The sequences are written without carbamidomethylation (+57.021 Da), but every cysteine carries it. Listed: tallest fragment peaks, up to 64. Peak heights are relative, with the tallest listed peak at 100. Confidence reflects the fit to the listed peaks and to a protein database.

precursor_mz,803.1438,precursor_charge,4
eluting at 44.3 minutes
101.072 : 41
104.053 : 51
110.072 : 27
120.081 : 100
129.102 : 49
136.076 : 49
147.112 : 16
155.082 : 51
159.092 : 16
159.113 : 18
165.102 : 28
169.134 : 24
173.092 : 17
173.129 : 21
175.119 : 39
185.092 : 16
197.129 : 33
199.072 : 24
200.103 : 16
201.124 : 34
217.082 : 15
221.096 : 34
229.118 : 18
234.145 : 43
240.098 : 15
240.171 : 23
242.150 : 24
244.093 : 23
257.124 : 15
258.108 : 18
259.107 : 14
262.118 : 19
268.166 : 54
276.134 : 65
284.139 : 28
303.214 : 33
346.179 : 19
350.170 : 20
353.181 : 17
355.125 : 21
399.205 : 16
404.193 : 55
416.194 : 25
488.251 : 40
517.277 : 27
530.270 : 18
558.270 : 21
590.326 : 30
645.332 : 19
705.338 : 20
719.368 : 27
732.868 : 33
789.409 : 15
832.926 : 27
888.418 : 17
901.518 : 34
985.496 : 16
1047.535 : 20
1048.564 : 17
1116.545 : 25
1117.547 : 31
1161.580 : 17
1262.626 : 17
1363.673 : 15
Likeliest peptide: FQQLQQDLDTAQESLTTTNTNLEGTEKR 99%
Modifications: none; Precursor error: -0.7 ppm; Backbone bonds with an ion: 16 of 27; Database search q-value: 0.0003; Observed mass: 3208.546 Da; Stretches of unproven order: F1-Q2, Q6-D7, L8-E13, T20-L22, G24-E26
Identified fragments:
y1 175.119
y2 303.214
y5 590.326
y6 719.368
y9 1047.535
y10 1161.580
y11 1262.626
y12 1363.673
y13 2+ 732.868
y14 2+ 789.409
y15 2+ 832.926
b2 276.134
b3 404.193
b4 517.277
b5 645.332
b7 888.418
b2-NH3 259.107
Imm-Q 101.072
Imm-F 120.081

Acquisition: Taxonomy: Macrostomum lignano. Experimental condition: strain: DV1. The protease used was trypsin. Acquisition: HCD on Q Exactive.